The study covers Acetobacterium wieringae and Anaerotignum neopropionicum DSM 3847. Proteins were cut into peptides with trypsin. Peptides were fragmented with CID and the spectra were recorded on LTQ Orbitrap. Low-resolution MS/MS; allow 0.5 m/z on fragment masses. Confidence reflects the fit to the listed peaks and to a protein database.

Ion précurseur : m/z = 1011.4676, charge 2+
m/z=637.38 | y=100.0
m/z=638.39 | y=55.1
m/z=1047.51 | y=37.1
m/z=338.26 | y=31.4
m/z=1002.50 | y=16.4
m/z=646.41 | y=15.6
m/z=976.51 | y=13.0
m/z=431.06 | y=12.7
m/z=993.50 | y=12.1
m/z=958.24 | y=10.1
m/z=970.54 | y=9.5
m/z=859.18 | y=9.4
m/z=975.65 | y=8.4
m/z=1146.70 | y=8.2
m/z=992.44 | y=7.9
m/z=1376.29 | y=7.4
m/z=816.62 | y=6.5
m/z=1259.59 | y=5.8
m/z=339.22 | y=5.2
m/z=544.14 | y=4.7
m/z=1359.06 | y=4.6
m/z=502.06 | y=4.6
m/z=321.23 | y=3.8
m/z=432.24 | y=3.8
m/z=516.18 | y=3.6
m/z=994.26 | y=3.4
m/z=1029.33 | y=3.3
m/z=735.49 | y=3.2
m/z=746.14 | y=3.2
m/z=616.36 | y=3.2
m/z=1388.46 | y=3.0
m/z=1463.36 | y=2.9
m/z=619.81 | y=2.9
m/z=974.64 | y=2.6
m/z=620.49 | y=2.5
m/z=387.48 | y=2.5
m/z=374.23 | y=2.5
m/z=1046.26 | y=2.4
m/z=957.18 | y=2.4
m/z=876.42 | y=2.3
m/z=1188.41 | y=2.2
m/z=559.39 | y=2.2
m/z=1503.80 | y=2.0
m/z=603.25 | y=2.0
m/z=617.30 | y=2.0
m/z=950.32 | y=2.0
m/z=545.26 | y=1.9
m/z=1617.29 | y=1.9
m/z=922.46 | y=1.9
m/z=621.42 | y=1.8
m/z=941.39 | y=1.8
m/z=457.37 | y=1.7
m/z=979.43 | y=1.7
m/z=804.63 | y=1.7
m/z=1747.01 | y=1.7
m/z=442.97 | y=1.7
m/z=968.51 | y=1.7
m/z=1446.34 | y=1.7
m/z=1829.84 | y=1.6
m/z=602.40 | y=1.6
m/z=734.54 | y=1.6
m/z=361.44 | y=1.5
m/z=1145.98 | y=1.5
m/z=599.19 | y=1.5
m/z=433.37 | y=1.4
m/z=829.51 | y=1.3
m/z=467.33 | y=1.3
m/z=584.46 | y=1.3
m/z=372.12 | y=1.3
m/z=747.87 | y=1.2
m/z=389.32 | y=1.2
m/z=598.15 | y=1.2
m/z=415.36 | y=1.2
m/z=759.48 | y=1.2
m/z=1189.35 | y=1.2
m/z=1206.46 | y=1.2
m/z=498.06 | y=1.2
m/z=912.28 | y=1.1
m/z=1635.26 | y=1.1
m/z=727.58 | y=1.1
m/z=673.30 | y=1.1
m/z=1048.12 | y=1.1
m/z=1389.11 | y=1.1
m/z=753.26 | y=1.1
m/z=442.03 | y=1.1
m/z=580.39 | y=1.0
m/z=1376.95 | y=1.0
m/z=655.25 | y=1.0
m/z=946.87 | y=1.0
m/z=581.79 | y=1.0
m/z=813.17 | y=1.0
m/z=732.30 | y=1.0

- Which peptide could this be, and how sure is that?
  QM[+15.9949]NEDELVAC[+57.0215]GISGDLVR (prob. 99%)

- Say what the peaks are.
  y3 = 387.48 | b4-17 = 502.06 | y5 = 559.39 | b5-18 = 616.36 | y6 = 646.41 | b6-17 = 746.14 | y8 = 816.62 | b7-17 = 859.18 | b7 = 876.42 | b8-17 = 958.24 | b8 = 975.65 | y9 = 976.51 | parent-18^2 = 1002.50 | b9 = 1046.26 | y10 = 1047.51 | y11 = 1146.70 | b10-18 = 1188.41 | b10-18 iso1 = 1189.35 | y12 = 1259.59

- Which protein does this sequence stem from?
  Methionine gamma-lyase (mdeA_1, A0A136WFP8, Anaerotignum neopropionicum), residues 389 to 406.

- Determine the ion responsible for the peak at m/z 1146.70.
  Ion y11 is the peak at m/z 1146.70: the last 11 residues (VACGISGDLVR), charge 1+.

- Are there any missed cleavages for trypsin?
  Count: 0.

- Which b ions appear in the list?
  b7, b8 and b9.